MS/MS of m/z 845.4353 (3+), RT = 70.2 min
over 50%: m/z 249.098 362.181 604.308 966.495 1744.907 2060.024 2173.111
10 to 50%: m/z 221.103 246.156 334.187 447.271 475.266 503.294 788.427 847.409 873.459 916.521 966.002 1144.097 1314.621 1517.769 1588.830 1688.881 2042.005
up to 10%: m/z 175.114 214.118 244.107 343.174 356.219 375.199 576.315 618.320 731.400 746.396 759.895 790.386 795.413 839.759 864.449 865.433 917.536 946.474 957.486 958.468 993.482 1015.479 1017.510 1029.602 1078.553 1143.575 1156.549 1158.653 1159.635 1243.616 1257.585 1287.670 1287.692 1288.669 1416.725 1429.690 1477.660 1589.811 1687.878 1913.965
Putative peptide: (pyro)-QHILEWGVATEEELKGLDKEAR
Estimated probability: 0.99
Other contenders: none
Modified residues: cyclisation to pyroglutamate on the N-terminus; Molecular formula: C112H176N30O37; Intensity explained: 82%; Taxon: Sordaria macrospora; Measured neutral mass: 2533.284 Da
Peak labels:
* 221.103 = a2
* 244.107 = internal-WG
* 246.156 = y2
* 249.098 = b2
* 334.187 = a3
* 343.174 = internal-WGV
* 356.219 = internal-ILE
* 362.181 = b3
* 375.199 = y3
* 447.271 = a4
* 475.266 = b4
* 503.294 = y4
* 576.315 = a5
* 604.308 = b5
* 618.320 = y5
* 731.400 = y6
* 788.427 = y7
* 790.386 = b6
* 839.759 = prec-NH3 3+
* 847.409 = b7
* 864.449 = y16-NH3 2+
* 865.433 = b15-NH3 2+
* 916.521 = y8
* 946.474 = b8
* 957.486 = y17-NH3 2+
* 966.002 = y17 2+
* 1017.510 = b9
* 1029.602 = y9
* 1078.553 = y19-NH3 2+
* 1158.653 = y10
* 1287.692 = y11
* 1416.725 = y12
* 1517.769 = y13
* 1588.830 = y14
* 1687.878 = y15
* 1744.907 = y16
* 1913.965 = y17-NH3
* 2042.005 = y18-H2O
* 2060.024 = y18
* 2173.111 = y19

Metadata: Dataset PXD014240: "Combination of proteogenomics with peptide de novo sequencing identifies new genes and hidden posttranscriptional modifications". Species: Sordaria macrospora. Experimental condition: strain: R19027 (wild type); genotype: wild type; genome: PRJNA391581; material: mycelium; time: 7 days; medium: BMM liquid medium; method: trypsin digestion, pH 8. The protein sample was treated with trypsin for digestion.